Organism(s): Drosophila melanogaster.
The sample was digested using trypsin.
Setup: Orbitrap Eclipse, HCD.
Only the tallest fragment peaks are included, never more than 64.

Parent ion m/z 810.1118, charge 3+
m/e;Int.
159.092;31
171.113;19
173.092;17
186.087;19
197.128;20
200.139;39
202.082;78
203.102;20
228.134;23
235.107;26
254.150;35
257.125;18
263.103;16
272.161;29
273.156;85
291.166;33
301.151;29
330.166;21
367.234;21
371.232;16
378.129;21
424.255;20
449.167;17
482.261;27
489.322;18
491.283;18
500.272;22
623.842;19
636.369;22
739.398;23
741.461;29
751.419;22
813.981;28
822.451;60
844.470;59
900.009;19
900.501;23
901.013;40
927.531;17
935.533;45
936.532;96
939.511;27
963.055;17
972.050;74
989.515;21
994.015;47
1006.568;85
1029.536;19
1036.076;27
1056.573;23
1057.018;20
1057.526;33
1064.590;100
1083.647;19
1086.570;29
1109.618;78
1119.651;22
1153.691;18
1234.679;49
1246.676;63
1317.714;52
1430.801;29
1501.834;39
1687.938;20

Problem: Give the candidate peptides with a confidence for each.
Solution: SGGVGQAAISVALAHGLTVFTTVGSK
How sure: 99%

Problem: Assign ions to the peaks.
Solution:
1064.59,y22++
936.53,y19++
273.16,y3-H2O
202.08,b3
1109.62,y11
972.05,y20++
1246.68,y12
844.47,y17++
1317.71,y13
901.01,y18++
1501.83,y15
254.15,internal AIS-H2O
291.17,y3
301.15,b4
1430.80,y14
272.16,internal AIS
1036.08,y21++
939.51,y9
739.40,y7
751.42,y15++
203.10,internal TT
1687.94,y17
186.09,internal GQ
623.84,y12++
171.11,internal VA
257.13,internal GQA
491.28,y5
927.53,y19-H2O++

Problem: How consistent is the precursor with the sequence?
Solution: Theory gives m/z 810.1113; the error is then +0.6 ppm.

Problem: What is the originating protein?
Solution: Fatty acid synthase (FASN1, B7Z001), residues 1706 to 1731 (not unique: other genes encoding it, 1).